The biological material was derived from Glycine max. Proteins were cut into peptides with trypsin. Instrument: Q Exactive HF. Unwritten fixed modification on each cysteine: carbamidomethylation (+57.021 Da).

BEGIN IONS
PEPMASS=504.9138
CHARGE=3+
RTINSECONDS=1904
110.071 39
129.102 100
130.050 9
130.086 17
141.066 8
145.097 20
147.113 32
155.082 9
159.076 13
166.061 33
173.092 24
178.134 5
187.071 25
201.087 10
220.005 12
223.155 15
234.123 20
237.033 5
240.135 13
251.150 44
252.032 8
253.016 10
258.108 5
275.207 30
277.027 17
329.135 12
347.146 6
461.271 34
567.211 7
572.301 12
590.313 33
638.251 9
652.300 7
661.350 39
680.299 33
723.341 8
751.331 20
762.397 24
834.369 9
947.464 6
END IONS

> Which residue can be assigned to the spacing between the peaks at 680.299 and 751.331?
Observed difference: 71.032. Matching residue: alanine (A). Residue mass: 71.037.

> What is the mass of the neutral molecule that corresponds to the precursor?
1511.720 Da, where the mass equals 3 times (m/z − 1.00728).

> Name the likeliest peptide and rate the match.
IHGEEGGATAEGEKK (99%)

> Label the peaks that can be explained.
110.071 [immonium H], 129.102 [y1-H2O], 130.086 [y1-NH3], 145.097 [int. AT-CO], 147.113 [y1], 155.082 [int. AT-H2O], 159.076 [int. GE-CO], 173.092 [int. AT], 187.071 [int. GE], 201.087 [int. AE], 223.155 [a2], 251.150 [b2], 258.108 [int. AEG], 275.207 [y2], 461.271 [y4], 572.301 [y5-H2O], 590.313 [y5], 652.300 [a7], 661.350 [y6], 680.299 [b7], 723.341 [a8], 751.331 [b8], 762.397 [y7], 834.369 [b9-H2O]

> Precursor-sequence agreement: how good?
Referenced to the computed m/z of 504.9145, the error is -1.3 ppm.